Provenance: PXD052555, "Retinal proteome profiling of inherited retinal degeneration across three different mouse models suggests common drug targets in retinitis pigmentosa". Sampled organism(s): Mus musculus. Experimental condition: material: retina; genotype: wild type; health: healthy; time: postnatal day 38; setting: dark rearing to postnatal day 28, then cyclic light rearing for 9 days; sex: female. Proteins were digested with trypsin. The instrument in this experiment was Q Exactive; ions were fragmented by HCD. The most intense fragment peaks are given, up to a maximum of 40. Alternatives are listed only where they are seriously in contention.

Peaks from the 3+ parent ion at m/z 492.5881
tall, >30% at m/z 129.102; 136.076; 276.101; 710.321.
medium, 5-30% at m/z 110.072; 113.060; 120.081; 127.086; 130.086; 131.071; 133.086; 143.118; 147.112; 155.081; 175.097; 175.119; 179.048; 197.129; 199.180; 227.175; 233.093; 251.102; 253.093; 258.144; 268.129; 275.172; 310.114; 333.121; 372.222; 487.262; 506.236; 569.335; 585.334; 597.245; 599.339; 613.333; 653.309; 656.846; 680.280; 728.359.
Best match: YDEVRLDPNVQK
Posterior probability: 90%
Molecular formula: C64H102N18O22
Monoisotopic mass: 1474.7416 Da
Error: +0.6 ppm
Backbone bonds with an ion: 5 of 11
Taxon: Mus musculus
Measured neutral mass: 1474.742 Da
Assigned peaks:
m/z 147.112: y1
m/z 275.172: y2
m/z 585.334: y5
m/z 599.339: y10^2
m/z 656.846: y11^2
m/z 129.102: y1-H2O
m/z 130.086: y1-NH3
m/z 258.144: y2-NH3
m/z 251.102: a2
m/z 136.076: Y immonium